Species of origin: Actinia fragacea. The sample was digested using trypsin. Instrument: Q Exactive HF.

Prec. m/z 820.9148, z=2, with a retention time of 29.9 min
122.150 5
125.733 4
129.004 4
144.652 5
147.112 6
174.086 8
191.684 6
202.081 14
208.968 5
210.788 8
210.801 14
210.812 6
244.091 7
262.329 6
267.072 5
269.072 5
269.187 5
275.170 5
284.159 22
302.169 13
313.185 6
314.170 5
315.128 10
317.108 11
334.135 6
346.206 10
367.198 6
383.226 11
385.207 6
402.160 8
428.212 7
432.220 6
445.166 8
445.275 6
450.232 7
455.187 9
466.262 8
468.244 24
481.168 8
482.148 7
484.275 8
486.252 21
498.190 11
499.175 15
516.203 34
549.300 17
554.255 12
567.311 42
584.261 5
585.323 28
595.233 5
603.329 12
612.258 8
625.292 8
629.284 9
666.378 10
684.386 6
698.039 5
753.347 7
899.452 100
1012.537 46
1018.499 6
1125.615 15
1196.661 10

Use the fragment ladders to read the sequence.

The precursor appears at m/z 820.9148 with charge 2+; its neutral mass is 1639.815 Da.

y series read C-terminus first; origin at water plus a proton (19.018):
y1 147.112: +128.094 = K
y2 275.170: +128.058 = Q
y3 346.206: +71.036 = A
y4 445.275: +99.069 = V
y? 899.452: +454.177 = an unread stretch
y? 1012.537: +113.085 = L/I
y? 1125.615: +113.078 = L/I
y? 1196.661: +71.046 = A
Mass difference, last y ion to MH+: 444.16 = an unread stretch

b series | from N-terminus | start H+ (1.007):
b2 202.081: +201.074 = maybe N + S; order not shown
b3 317.108: +115.027 = D
b4 445.166: +128.058 = Q
b5 516.203: +71.037 = A
b6 629.284: +113.081 = L/I

Partial sequence: [201.074 Da]DQALL[454.177 Da]VAQK. Read L as L or I.

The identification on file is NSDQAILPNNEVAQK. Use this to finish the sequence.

Gap 201.074 -> NS (201.075)
Gap 454.177 -> PNNE (454.181)
The whole peptide comes to 1639.817 Da, against 1639.815 measured.

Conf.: firm
Peaks accounted for:
- y1+, 147.112
- a2+, 174.086
- b2+, 202.081
- int DQ, 244.091
- y2+, 275.170
- int QAI, 313.185
- int DQA, 315.128
- b3+, 317.108
- y3+, 346.206
- int SDQA, 402.160
- int DQAI, 428.212
- b4+, 445.166
- y4+, 445.275
- y8++, 450.232
- int PNNE, 455.187
- b5-H2O+, 498.190
- b5-NH3+, 499.175
- b5+, 516.203
- int PNNEV, 554.255
- b6-NH3+, 612.258
- int PNNEVA, 625.292
- b6+, 629.284
- y8+, 899.452
- y9+, 1012.537
- y10+, 1125.615
- y11+, 1196.661